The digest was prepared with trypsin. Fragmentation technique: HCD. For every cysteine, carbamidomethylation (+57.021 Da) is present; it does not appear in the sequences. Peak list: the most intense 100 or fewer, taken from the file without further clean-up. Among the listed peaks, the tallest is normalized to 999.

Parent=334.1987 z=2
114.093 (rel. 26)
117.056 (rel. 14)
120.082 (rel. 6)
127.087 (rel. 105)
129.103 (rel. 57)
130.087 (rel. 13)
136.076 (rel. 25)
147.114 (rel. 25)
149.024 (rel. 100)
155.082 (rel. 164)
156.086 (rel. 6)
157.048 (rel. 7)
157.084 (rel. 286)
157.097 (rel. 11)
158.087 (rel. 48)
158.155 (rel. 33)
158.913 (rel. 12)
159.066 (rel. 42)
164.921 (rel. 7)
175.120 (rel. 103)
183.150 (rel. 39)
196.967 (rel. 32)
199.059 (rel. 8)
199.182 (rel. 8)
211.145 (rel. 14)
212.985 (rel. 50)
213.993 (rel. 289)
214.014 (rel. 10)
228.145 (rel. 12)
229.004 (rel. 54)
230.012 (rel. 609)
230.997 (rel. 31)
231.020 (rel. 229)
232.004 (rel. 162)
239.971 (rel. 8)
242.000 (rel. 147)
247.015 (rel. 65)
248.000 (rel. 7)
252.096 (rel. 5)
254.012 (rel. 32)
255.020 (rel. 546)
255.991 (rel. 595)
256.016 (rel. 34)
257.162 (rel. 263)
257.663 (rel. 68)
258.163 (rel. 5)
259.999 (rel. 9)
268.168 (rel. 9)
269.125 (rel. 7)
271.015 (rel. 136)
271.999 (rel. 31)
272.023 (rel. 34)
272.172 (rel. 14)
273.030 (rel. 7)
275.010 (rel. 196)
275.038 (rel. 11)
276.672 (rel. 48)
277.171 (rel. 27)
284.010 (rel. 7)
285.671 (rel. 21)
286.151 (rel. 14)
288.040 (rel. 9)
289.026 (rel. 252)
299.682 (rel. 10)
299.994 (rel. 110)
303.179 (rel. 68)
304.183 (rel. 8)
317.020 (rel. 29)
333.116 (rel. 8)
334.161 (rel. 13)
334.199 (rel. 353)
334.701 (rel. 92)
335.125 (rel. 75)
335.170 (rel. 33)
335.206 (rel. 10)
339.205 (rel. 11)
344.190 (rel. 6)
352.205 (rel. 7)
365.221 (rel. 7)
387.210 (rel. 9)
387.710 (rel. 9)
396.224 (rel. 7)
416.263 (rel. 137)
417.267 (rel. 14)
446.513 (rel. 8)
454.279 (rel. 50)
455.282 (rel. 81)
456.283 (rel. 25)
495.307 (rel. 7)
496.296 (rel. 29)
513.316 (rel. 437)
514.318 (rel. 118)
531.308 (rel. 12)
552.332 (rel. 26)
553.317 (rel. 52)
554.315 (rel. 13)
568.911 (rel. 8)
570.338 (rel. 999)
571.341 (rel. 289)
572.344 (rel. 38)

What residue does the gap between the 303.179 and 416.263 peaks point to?
With a residue mass of 113.084, leucine or isoleucine (L/I) matches the gap of 113.084.

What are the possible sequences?
1) PGPLQR - 98%

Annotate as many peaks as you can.
570.338	y5
513.316	y4
334.199	parent++
571.341	y5 13C
257.162	y4++
155.082	b2
416.263	y3
514.318	y4 13C
127.087	a2
175.120	y1
334.701	parent++ 13C
257.663	y4++ 13C
303.179	y2
553.317	y5-NH3
572.344	y5 13C2
285.671	y5++
286.151	y2-NH3
417.267	y3 13C
554.315	y5-NH3 13C
339.205	int(PLQ)
335.206	parent++ 13C2
268.168	int(GPL)
304.183	y2 13C
396.224	int(GPLQ)
495.307	y4-H2O
365.221	b4
156.086	b2 13C
258.163	y4++ 13C2

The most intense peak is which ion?
At m/z 570.338: y5, corresponding to the last 5 residues (GPLQR), charge 1+.

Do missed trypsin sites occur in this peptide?
No missed cleavages.

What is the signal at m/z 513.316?
m/z 513.316: y4, the last 4 residues (PLQR), charge 1+.

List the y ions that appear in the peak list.
y1, y2, y3, y4 and y5.